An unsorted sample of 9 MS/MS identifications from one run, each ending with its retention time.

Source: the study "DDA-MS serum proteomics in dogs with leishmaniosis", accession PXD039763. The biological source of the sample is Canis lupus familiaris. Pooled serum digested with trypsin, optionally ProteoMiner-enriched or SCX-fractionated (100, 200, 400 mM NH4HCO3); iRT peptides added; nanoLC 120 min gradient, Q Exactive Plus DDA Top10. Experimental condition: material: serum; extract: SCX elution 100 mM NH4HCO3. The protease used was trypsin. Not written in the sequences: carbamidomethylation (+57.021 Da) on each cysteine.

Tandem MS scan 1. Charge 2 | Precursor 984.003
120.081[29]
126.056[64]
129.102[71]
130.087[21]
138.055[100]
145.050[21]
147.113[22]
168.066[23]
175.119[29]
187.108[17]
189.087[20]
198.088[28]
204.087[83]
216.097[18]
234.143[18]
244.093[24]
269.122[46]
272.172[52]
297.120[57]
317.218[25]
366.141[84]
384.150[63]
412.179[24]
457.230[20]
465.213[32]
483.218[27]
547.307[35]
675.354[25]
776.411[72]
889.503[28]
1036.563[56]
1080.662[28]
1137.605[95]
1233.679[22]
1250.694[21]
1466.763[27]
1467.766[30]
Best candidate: EGGASVDTLTFITQTEGLK
Certainty: 99%
Fragment matches: [(147.113, "y1"), (317.218, "y3"), (547.307, "y5"), (675.354, "y6"), (776.411, "y7"), (889.503, "y8"), (1036.563, "y9"), (1137.605, "y10"), (1250.694, "y11"), (1466.763, "y13"), (244.093, "b3"), (129.102, "y1-H2O"), (130.087, "y1-NH3"), (1233.679, "y11-NH3"), (297.120, "b4-H2O"), (384.150, "b5-H2O"), (483.218, "b6-H2O"), (216.097, "a3"), (187.108, "internal SV"), (120.081, "imm(F)"), (1467.766, "y13 iso1")]
Recorded at 120.5 min

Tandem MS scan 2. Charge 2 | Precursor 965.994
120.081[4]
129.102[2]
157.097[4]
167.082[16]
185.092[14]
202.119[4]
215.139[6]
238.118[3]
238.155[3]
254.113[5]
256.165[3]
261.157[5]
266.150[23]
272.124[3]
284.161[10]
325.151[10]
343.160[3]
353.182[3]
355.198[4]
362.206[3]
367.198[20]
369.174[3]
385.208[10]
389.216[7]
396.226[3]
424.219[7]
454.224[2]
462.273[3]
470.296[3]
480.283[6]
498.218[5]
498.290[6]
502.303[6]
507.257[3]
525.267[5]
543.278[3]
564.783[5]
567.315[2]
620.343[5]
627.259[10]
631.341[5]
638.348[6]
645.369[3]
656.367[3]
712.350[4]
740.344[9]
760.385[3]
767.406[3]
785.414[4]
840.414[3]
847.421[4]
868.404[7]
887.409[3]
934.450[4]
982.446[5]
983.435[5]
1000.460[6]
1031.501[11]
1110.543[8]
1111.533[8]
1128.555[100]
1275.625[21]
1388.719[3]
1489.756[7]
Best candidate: ASPSVTLFPPSSEELGANK
Certainty: 99%
Fragment matches: [(261.157, "y2"), (389.216, "y4"), (502.303, "y5"), (631.341, "y6"), (760.385, "y7"), (847.421, "y8"), (934.450, "y9"), (1031.501, "y10"), (1128.555, "y11"), (564.783, "y11^2"), (1275.625, "y12"), (1388.719, "y13"), (1489.756, "y14"), (343.160, "b4"), (543.278, "b6"), (656.367, "b7"), (129.102, "y1-H2O"), (507.257, "y10-H2O^2"), (1110.543, "y11-H2O"), (1111.533, "y11-NH3"), (238.118, "b3-H2O"), (325.151, "b4-H2O"), (424.219, "b5-H2O"), (525.267, "b6-H2O"), (638.348, "b7-H2O"), (785.414, "b8-H2O"), (157.097, "internal SP-CO"), (167.082, "internal SP-H2O"), (185.092, "internal SP"), (215.139, "internal TL"), (254.113, "internal SPS-H2O"), (266.150, "internal PSV-H2O"), (272.124, "internal SPS"), (284.161, "internal PSV"), (362.206, "internal TLF"), (385.208, "internal PSVT"), (498.218, "internal PPSSE"), (498.290, "internal PSVTL"), (120.081, "imm(F)")]
Recorded at 104.3 min

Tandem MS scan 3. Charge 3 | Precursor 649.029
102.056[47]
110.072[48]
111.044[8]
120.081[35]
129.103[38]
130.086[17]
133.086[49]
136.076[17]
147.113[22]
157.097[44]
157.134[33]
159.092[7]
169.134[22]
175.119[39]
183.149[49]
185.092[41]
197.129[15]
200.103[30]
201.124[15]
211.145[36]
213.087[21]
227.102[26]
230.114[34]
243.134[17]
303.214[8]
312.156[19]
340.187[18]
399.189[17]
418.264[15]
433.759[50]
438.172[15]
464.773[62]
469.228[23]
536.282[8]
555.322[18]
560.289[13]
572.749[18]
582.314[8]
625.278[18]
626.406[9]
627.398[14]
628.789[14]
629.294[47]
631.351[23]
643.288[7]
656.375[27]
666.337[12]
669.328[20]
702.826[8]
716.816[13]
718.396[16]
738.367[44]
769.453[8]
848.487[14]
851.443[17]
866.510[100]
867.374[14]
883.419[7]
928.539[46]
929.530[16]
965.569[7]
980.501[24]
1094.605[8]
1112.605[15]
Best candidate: IPVDSPELEVPLTHSIAK
Certainty: 99%
Fragment matches: [(147.113, "y1"), (418.264, "y4"), (555.322, "y5"), (656.375, "y6"), (769.453, "y7"), (866.510, "y8"), (433.759, "y8^2"), (965.569, "y9"), (1094.605, "y10"), (211.145, "b2"), (738.367, "b7"), (851.443, "b8"), (980.501, "b9"), (129.103, "y1-H2O"), (130.086, "y1-NH3"), (201.124, "y2-NH3"), (848.487, "y8-H2O"), (183.149, "a2"), (312.156, "internal PVD"), (340.187, "internal PEL"), (399.189, "internal PVDS"), (469.228, "internal PELE"), (536.282, "internal PLTHS"), (102.056, "imm(E)"), (110.072, "imm(H)")]
Recorded at 126.3 min

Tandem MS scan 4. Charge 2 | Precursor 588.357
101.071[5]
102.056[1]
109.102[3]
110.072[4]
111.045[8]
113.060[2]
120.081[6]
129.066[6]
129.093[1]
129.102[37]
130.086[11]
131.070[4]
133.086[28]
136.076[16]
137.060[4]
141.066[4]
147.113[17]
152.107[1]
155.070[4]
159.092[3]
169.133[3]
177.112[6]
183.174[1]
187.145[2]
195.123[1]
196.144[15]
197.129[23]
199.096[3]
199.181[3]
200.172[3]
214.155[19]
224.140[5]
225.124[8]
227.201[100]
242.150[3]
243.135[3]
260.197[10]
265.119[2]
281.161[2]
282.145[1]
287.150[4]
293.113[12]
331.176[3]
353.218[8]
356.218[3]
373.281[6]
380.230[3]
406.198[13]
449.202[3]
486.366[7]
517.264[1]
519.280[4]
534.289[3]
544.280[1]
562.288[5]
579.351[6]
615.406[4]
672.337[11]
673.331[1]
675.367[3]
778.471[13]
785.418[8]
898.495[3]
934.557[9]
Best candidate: QLGVYELLLK
Certainty: 99%
Fragment matches: [(147.113, "y1"), (260.197, "y2"), (373.281, "y3"), (486.366, "y4"), (615.406, "y5"), (778.471, "y6"), (934.557, "y8"), (242.150, "b2"), (129.102, "y1-H2O"), (130.086, "y1-NH3"), (224.140, "b2-H2O"), (225.124, "b2-NH3"), (281.161, "b3-H2O"), (282.145, "b3-NH3"), (380.230, "b4-H2O"), (544.280, "b5-NH3"), (672.337, "b6-H2O"), (785.418, "b7-H2O"), (898.495, "b8-H2O"), (101.071, "a1"), (214.155, "a2"), (579.351, "parent-H2O^2"), (356.218, "internal ELL"), (406.198, "internal YEL"), (449.202, "internal GVYE"), (519.280, "internal YELL"), (102.056, "imm(E)"), (136.076, "imm(Y)")]
Recorded at 131.8 min

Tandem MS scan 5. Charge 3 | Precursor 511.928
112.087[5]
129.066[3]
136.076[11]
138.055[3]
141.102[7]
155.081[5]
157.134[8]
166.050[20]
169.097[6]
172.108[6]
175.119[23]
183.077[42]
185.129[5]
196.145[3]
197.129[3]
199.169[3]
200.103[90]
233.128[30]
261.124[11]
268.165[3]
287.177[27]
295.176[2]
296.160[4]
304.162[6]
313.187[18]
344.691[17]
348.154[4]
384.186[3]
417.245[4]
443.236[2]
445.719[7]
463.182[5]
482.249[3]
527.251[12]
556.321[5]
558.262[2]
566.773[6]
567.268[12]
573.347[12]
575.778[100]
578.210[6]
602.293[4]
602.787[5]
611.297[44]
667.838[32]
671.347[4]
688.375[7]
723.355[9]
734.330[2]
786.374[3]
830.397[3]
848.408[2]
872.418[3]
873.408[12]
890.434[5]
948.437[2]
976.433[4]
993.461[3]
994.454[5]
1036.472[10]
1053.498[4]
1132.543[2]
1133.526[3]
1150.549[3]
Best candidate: AQLAPYSDDLRER
Certainty: 99%
Fragment matches: [(175.119, "y1"), (304.162, "y2"), (573.347, "y4"), (287.177, "y4^2"), (688.375, "y5"), (344.691, "y5^2"), (890.434, "y7"), (445.719, "y7^2"), (1053.498, "y8"), (527.251, "y8^2"), (1150.549, "y9"), (575.778, "y9^2"), (611.297, "y10^2"), (667.838, "y11^2"), (200.103, "b2"), (313.187, "b3"), (443.236, "y3-NH3"), (556.321, "y4-NH3"), (671.347, "y5-NH3"), (786.374, "y6-NH3"), (872.418, "y7-H2O"), (873.408, "y7-NH3"), (1036.472, "y8-NH3"), (1132.543, "y9-H2O"), (1133.526, "y9-NH3"), (566.773, "y9-H2O^2"), (567.268, "y9-NH3^2"), (602.293, "y10-H2O^2"), (602.787, "y10-NH3^2"), (723.355, "y12-NH3^2"), (183.077, "b2-NH3"), (295.176, "b3-H2O"), (296.160, "b3-NH3"), (172.108, "a2"), (141.102, "internal AP-CO"), (157.134, "internal LA-CO"), (169.097, "internal AP"), (185.129, "internal LA"), (233.128, "internal PY-CO"), (261.124, "internal PY"), (348.154, "internal PYS"), (463.182, "internal PYSD"), (578.210, "internal PYSDD"), (112.087, "imm(R-NH3)"), (136.076, "imm(Y)")]
Recorded at 99.2 min

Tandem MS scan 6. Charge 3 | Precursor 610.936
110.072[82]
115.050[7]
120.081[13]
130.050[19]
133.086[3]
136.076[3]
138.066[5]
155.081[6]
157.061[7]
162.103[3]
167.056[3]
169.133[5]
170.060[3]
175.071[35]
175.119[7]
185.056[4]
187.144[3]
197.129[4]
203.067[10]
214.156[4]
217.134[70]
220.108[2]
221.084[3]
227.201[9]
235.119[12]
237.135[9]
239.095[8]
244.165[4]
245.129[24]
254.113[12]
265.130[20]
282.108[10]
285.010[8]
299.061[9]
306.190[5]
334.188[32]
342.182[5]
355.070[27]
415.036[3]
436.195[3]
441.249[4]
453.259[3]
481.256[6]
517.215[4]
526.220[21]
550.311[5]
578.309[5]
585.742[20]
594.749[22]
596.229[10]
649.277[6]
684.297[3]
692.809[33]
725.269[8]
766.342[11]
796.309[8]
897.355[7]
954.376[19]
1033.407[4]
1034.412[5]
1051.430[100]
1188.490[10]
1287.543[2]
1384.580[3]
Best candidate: DSPFPVHPGTAECCTR
Certainty: 99%
Fragment matches: [(175.119, "y1"), (436.195, "y3"), (596.229, "y4"), (725.269, "y5"), (796.309, "y6"), (897.355, "y7"), (954.376, "y8"), (1051.430, "y9"), (526.220, "y9^2"), (1188.490, "y10"), (594.749, "y10^2"), (692.809, "y12^2"), (766.342, "y13^2"), (203.067, "b2"), (1034.412, "y9-NH3"), (517.215, "y9-H2O^2"), (585.742, "y10-H2O^2"), (684.297, "y12-NH3^2"), (185.056, "b2-H2O"), (282.108, "b3-H2O"), (175.071, "a2"), (155.081, "internal PG"), (169.133, "internal PV-CO"), (197.129, "internal PV"), (217.134, "internal PF-CO"), (235.119, "internal HP"), (237.135, "internal VH"), (245.129, "internal PF"), (334.188, "internal PVH"), (342.182, "internal PFP"), (441.249, "internal PFPV"), (481.256, "internal FPVH"), (578.309, "internal PFPVH"), (110.072, "imm(H)"), (120.081, "imm(F)")]
Recorded at 94.8 min

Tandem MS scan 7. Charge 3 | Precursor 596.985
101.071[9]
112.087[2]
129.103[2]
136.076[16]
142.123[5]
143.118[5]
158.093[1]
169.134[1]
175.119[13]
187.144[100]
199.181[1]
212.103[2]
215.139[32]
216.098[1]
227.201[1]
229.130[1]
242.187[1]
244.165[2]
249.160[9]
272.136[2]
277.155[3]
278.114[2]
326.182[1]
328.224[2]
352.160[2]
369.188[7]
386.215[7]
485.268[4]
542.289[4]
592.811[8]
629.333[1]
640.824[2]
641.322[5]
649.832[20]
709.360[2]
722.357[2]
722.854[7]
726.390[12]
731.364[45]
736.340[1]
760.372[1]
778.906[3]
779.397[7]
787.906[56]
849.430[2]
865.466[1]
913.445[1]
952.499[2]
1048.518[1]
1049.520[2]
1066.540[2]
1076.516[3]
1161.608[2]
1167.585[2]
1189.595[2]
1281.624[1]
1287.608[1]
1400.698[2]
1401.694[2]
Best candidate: TIIYNTNSRPSGVPNR
Certainty: 99%
Fragment matches: [(175.119, "y1"), (386.215, "y3"), (629.333, "y6"), (726.390, "y7"), (485.268, "y9^2"), (542.289, "y10^2"), (592.811, "y11^2"), (649.832, "y12^2"), (731.364, "y13^2"), (787.906, "y14^2"), (215.139, "b2"), (328.224, "b3"), (158.093, "y1-NH3"), (272.136, "y2-NH3"), (369.188, "y3-NH3"), (709.360, "y7-NH3"), (865.466, "y8-NH3"), (952.499, "y9-NH3"), (1066.540, "y10-NH3"), (1167.585, "y11-NH3"), (1281.624, "y12-NH3"), (640.824, "y12-H2O^2"), (641.322, "y12-NH3^2"), (722.357, "y13-H2O^2"), (722.854, "y13-NH3^2"), (778.906, "y14-H2O^2"), (779.397, "y14-NH3^2"), (187.144, "a2"), (212.103, "internal PN"), (216.098, "internal NT"), (249.160, "internal IY-CO"), (277.155, "internal IY"), (278.114, "internal YN"), (112.087, "imm(R-NH3)"), (136.076, "imm(Y)")]
Recorded at 90.4 min

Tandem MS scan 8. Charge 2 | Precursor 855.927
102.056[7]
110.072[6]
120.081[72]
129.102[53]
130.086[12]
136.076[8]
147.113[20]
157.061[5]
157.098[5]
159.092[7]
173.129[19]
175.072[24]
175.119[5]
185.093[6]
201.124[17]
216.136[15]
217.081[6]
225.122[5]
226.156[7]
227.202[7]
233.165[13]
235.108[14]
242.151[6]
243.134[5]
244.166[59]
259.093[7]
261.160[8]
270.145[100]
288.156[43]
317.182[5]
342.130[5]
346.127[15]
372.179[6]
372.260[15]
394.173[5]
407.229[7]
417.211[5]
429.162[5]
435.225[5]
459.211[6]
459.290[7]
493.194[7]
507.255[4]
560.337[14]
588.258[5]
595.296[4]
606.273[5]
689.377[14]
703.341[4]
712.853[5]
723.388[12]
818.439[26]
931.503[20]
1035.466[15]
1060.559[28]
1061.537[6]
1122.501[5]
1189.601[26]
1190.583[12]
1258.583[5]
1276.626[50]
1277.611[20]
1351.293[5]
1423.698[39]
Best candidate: SSIFSEEIEETSKPK
Certainty: 99%
Fragment matches: [(147.113, "y1"), (244.166, "y2"), (372.260, "y3"), (459.290, "y4"), (560.337, "y5"), (689.377, "y6"), (818.439, "y7"), (931.503, "y8"), (1060.559, "y9"), (1189.601, "y10"), (595.296, "y10^2"), (1276.626, "y11"), (1423.698, "y12"), (175.072, "b2"), (288.156, "b3"), (435.225, "b4"), (129.102, "y1-H2O"), (130.086, "y1-NH3"), (226.156, "y2-H2O"), (703.341, "y12-H2O^2"), (157.061, "b2-H2O"), (270.145, "b3-H2O"), (417.211, "b4-H2O"), (407.229, "a4"), (173.129, "internal SI-CO"), (201.124, "internal SI"), (216.136, "internal SK"), (217.081, "internal SE"), (225.122, "internal EI-H2O"), (233.165, "internal IF-CO"), (235.108, "internal FS"), (243.134, "internal EI"), (259.093, "internal EE"), (261.160, "internal IF"), (317.182, "internal TSK"), (346.127, "internal SEE"), (372.179, "internal EEI"), (459.211, "internal SEEI"), (493.194, "internal FSEE"), (102.056, "imm(E)"), (120.081, "imm(F)")]
Recorded at 113.5 min

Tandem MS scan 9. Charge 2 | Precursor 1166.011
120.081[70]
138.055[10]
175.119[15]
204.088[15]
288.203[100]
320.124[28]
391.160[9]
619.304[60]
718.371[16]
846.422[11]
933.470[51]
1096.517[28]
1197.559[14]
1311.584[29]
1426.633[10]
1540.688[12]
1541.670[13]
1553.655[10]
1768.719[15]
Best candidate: GDFATANNNDNTYSQVSEDLR
Certainty: 99%
Fragment matches: [(175.119, "y1"), (288.203, "y2"), (619.304, "y5"), (718.371, "y6"), (846.422, "y7"), (933.470, "y8"), (1096.517, "y9"), (1197.559, "y10"), (1426.633, "y12"), (1540.688, "y13"), (320.124, "b3"), (391.160, "b4"), (120.081, "imm(F)")]
Recorded at 90.8 min